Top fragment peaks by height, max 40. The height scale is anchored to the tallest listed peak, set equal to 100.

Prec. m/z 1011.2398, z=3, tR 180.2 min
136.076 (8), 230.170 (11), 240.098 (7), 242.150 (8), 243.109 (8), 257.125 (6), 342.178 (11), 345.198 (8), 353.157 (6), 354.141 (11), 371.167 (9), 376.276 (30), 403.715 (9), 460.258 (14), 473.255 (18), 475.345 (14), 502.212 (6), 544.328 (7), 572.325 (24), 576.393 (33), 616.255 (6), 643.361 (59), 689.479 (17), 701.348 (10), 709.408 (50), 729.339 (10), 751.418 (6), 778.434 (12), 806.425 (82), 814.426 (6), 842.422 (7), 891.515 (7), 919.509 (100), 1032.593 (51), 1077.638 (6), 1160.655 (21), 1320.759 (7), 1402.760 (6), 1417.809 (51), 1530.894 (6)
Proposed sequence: [TMT6plex]-DQVAYLIQQNVIPPFC[Carbamidomethyl]NLLTVK[TMT6plex] (99%)
Modifications: a TMT 6/10/11-plex tag on the N-terminus, carbamidomethylation on C16 and a TMT 6/10/11-plex tag on K22 | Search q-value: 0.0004 | From protein: Importin subunit alpha-3 (KPNA4, O00629) | Location: 402-423 | Organism: Homo sapiens | Residues the ladder does not order: Q9-N10, P14-L18
Peak labels: immonium Y (136.076), tag ion (230.170), internal-IQ (242.150), internal-QN (243.109), internal-QQ (257.125), internal-QNV (342.178), b1 (345.198), internal-QQN (371.167), y1 (376.276), b2 (473.255), y2 (475.345), internal-PPFC[Carbamidomethyl] (502.212), a3 (544.328), b3 (572.325), y3 (576.393), internal-PPFC[Carbamidomethyl]N (616.255), b4 (643.361), y4 (689.479), y10++ (709.408), internal-PPFC[Carbamidomethyl]NL (729.339), a5 (778.434), b5 (806.425), a6 (891.515), b6 (919.509), b7 (1032.593), b8 (1160.655), y9 (1320.759), b10 (1402.760), y10 (1417.809), y11 (1530.894)

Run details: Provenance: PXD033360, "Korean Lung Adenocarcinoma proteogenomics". This sample is of Homo sapiens origin. Sample conditions: material: lung tissue; clinical group: never-smoker lung adenocarcinoma without EGFR or ALK alteration; extract: tryptic peptides, high-pH reversed-phase fraction, global proteome; fraction: 2. The digest was prepared with trypsin. Instrument and fragmentation method: Q Exactive, HCD.